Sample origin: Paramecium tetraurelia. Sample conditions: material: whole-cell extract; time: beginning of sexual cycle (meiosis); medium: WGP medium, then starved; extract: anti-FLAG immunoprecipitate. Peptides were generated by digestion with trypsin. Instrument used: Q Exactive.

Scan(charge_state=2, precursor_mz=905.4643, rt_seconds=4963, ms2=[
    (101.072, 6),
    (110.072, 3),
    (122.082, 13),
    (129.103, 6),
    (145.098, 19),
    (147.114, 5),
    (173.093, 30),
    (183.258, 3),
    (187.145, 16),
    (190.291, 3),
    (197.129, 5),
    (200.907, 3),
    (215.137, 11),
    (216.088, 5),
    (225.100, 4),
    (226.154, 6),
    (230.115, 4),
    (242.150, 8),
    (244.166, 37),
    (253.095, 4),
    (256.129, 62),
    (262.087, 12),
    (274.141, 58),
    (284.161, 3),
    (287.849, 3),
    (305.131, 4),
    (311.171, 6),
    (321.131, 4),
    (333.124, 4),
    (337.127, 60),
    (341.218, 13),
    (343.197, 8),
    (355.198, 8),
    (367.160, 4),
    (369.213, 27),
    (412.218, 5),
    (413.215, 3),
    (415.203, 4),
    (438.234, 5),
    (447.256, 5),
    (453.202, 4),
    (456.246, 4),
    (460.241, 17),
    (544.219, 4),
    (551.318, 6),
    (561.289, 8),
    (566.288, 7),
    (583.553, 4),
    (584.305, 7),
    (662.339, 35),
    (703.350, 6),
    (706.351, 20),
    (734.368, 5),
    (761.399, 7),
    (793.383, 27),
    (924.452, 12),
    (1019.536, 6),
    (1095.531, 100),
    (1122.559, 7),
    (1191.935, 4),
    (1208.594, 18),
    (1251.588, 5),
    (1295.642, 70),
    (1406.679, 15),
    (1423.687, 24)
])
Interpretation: TATIQSIGNYVTTSEPK
Certainty: confident
Not ruled out: none
PTMs: none
Chemical formula: C78H128N20O29
Theoretical neutral mass: 1808.9156 Da
Explained intensity: 69%
Cleavages seen: 13 of 16
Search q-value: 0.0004
Source protein: TOG domain-containing protein (GSPATT00032141001, A0BTP2)
Taxon: Paramecium tetraurelia
Observed mass: 1808.914 Da
Order not shown by the fragments: T1-A2, G8-N9, S14-E15
Assigned peaks: [(101.07, "imm(Q)"), (129.10, "y1-H2O"), (145.10, "a2"), (147.11, "y1"), (173.09, "b2"), (187.15, "int TI-CO"), (197.13, "int TI-H2O"), (215.14, "int TI"), (226.15, "y2-H2O"), (242.15, "int IQ"), (244.17, "y2"), (256.13, "b3-H2O"), (274.14, "b3"), (343.20, "int TIQ"), (355.20, "y3-H2O"), (369.21, "b4-H2O"), (460.24, "y4"), (561.29, "y5"), (584.31, "b6-H2O"), (662.34, "y6"), (703.35, "y13-H2O²⁺"), (761.40, "y7"), (924.45, "y8"), (1095.53, "y10"), (1208.59, "y11"), (1295.64, "y12"), (1406.68, "y13-NH3"), (1423.69, "y13")]